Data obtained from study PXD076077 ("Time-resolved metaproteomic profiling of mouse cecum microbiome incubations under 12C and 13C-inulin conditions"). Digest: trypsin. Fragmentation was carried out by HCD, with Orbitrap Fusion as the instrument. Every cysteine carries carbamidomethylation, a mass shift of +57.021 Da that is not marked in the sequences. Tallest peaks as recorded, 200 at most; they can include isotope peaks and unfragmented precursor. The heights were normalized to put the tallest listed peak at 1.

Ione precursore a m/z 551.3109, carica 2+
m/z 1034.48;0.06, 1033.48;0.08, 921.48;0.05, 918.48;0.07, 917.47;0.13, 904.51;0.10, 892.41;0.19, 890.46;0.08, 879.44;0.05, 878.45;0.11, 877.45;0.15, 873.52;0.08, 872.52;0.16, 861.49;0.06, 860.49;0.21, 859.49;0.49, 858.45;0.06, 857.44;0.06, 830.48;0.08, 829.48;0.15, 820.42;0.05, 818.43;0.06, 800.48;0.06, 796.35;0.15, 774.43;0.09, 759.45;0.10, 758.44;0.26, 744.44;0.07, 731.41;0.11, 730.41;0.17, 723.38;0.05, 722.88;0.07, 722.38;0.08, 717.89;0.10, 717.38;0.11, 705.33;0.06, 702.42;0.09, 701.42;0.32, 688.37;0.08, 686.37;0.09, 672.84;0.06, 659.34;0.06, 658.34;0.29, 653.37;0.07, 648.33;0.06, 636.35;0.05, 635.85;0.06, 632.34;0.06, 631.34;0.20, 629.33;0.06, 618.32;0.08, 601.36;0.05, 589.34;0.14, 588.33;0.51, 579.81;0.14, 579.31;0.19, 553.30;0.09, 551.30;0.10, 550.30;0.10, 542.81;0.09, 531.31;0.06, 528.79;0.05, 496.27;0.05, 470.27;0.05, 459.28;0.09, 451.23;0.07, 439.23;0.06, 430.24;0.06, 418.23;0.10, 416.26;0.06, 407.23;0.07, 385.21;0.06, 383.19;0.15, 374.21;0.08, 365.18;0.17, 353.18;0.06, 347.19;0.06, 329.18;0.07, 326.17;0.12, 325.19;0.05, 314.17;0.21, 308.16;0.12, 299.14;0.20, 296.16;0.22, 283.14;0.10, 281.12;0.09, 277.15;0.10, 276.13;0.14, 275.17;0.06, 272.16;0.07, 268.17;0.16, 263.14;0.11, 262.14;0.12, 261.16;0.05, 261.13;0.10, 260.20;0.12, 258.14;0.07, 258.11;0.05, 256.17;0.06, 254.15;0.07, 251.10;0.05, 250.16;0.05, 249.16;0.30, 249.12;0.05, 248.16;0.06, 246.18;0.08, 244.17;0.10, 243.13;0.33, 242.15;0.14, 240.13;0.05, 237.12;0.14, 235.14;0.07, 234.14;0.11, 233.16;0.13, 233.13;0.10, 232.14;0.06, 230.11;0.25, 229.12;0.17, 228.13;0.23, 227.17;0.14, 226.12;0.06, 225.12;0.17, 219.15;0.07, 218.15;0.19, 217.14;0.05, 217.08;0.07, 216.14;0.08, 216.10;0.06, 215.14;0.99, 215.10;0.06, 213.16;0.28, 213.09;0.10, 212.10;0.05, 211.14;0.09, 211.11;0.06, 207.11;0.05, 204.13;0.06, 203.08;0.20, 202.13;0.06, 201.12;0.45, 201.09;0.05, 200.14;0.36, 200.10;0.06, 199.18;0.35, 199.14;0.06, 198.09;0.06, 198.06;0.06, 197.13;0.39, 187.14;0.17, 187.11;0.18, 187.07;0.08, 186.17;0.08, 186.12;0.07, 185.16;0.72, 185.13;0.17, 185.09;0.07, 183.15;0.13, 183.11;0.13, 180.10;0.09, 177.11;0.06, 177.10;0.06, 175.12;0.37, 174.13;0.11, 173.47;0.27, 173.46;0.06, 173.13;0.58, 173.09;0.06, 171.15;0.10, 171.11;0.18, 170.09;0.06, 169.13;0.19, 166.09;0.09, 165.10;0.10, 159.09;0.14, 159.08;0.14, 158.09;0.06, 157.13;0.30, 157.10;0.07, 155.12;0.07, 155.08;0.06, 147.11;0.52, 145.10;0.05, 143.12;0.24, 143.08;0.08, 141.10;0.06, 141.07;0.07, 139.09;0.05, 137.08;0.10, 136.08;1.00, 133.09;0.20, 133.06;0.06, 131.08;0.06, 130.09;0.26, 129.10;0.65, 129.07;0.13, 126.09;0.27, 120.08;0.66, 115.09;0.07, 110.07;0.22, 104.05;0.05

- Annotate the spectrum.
    147.11 y1
  218.15 y2
  347.19 y3
  418.23 y4
  531.31 y5
  588.33 y6
  701.42 y7
  758.44 y8
  859.49 y9
  243.13 b2
  129.10 y1-18
  130.09 y1-17
  200.14 y2-18
  201.12 y2-17
  329.18 y3-18
  225.12 b2-18
  326.17 b3-18
  383.19 b4-18
  496.27 b5-18
  553.30 b6-18
  215.14 a2
  228.13 int. GLG
  242.15 int. GLA
  254.15 int. ITG-18
  272.16 int. ITG
  296.16 int. LAE-18
  314.17 int. LAE
  385.21 int. LAEA
  202.13 y2-17+i
  216.14 a2+i
  589.34 y6+i
  702.42 y7+i
  759.45 y8+i
  860.49 y9+i
  861.49 y9+2i

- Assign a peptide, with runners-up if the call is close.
  EITGLGLAEAK, 99%

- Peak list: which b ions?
  b2.

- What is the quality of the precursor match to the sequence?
  The calculated m/z equals 551.3111; accordingly, the error equals -0.4 ppm.

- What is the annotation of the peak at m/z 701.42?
  It is y7 at m/z 701.42: the last 7 residues (LGLAEAK), charge 1+.